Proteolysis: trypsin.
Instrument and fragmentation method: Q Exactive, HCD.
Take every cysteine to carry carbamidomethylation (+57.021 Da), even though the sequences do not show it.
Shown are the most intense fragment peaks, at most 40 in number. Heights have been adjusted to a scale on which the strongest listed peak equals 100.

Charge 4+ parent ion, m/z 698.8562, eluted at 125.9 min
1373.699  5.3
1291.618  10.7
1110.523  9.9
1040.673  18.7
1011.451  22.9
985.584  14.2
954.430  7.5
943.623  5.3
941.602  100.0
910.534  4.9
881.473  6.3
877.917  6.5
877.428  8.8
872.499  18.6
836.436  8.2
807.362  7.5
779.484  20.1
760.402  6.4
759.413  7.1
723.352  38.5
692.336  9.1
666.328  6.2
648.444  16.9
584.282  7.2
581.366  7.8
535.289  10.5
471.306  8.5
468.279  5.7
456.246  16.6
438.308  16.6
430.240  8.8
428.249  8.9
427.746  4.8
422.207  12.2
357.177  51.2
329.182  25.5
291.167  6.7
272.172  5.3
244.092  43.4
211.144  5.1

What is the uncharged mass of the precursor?
The m/z less the proton mass (1.00728), all multiplied by 4, is 2791.396 Da.

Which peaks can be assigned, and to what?
211.144 = b4-NH3++; 291.167 = y3; 422.207 = y4; 438.308 = b4; 535.289 = y5; 648.444 = b6; 666.328 = y6; 723.352 = y7; 779.484 = b7; 836.436 = y8; 877.428 = y16++; 910.534 = b8; 1291.618 = y12; 1373.699 = b12

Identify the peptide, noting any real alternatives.
#1 KPIVPLMMENGYKPDGWLGMIMGSK - near certain, 99%

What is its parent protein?
TIR domain-containing protein (NEMVEDRAFT_v1g128773, A7SRG5), residues 45 to 69.

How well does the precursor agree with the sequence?
Error +0.8 ppm vs. calculated m/z 698.8556.